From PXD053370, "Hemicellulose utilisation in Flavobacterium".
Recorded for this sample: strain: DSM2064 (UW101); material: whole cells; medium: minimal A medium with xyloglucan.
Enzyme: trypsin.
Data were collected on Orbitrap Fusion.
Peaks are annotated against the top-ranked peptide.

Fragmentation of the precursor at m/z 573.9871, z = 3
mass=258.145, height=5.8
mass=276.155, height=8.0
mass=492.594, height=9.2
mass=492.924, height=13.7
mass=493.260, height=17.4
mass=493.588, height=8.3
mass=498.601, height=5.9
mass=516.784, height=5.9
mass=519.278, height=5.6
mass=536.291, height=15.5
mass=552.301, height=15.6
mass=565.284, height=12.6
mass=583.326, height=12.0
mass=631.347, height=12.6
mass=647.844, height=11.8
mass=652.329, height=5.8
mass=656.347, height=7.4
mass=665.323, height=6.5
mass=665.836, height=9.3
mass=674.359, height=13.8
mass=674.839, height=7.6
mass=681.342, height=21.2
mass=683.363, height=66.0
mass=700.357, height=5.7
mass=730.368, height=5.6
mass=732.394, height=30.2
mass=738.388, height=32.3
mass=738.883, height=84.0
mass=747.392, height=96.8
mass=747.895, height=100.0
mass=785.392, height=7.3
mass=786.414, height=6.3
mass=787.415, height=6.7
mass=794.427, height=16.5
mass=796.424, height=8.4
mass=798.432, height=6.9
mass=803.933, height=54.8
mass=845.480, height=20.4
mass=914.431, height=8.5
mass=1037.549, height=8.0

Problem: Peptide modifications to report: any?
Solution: Negative.

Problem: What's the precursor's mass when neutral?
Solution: Neutral mass = 3 × (m/z − 1.00728) = 1718.939 Da.

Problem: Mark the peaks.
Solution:
258.145 → y(2)-H2O
276.155 → y(2)
498.601 → y(12)+++
519.278 → y(8)++
536.291 → y(13)+++
552.301 → y(4)
583.326 → y(9)++
647.844 → y(10)++
674.359 → y(11)-H2O++
681.342 → y(5)
683.363 → y(11)++
738.388 → y(12)-H2O++
738.883 → y(12)-NH3++
747.392 → y(12)++
747.895 → y(12)++ isotope
787.415 → b(13)++
794.427 → y(6)
798.432 → b(7)
803.933 → y(13)++
1037.549 → y(8)

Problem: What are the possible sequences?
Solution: LLQAEKDKIEYLEK
Probability: 99%
Next best: -